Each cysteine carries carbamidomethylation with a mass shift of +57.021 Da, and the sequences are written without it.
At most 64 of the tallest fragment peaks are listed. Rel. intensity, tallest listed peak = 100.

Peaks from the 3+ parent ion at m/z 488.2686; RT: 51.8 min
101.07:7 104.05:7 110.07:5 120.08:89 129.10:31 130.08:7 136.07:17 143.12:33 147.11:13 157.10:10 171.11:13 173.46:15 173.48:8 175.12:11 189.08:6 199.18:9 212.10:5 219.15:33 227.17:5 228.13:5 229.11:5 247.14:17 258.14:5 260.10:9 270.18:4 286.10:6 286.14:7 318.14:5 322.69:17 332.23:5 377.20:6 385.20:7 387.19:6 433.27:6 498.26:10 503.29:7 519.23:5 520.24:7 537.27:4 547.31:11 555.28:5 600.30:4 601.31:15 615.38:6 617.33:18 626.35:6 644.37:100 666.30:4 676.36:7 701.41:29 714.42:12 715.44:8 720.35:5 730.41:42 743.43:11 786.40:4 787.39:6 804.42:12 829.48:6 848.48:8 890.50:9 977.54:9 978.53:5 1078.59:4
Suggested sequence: VGLDTSFVPNTGKK (very high, 99%)
Molecular formula: C65H107N17O21
Error: +0.8 ppm
Intensity explained: 60%
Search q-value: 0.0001
Order taken from the database: V1-G2, G12-K13
Peaks accounted for: 644.37 -> y6 | 120.08 -> imm. F | 143.12 -> GL-CO internal | 219.15 -> FV-CO internal | 129.10 -> a2 | 247.14 -> FV internal | 322.69 -> y6²⁺ | 171.11 -> GL internal | 147.11 -> y1 | 743.43 -> y7 | 547.31 -> y5 | 157.10 -> b2 | 498.26 -> PNTGK internal | 977.54 -> y9 | 890.50 -> y8 | 130.08 -> y1-NH3 | 286.14 -> GLD internal | 385.20 -> b4 | 387.19 -> GLDT internal | 433.27 -> y4 | 189.08 -> TS internal | 626.35 -> y6-H2O | 212.10 -> PN internal | 555.28 -> b6-H2O | 229.11 -> LD internal | 720.35 -> b7 | 332.23 -> y3 | 270.18 -> b3 | 1078.59 -> y10

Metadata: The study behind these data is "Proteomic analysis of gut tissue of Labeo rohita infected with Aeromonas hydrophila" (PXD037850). Sample source (organism): Labeo rohita. Recorded for this sample: material: intestine tissue; treatment: vehicle (PBS injection); time: 48 hours post infection. The proteins had been digested by trypsin. Data were collected with HCD fragmentation on Orbitrap Fusion.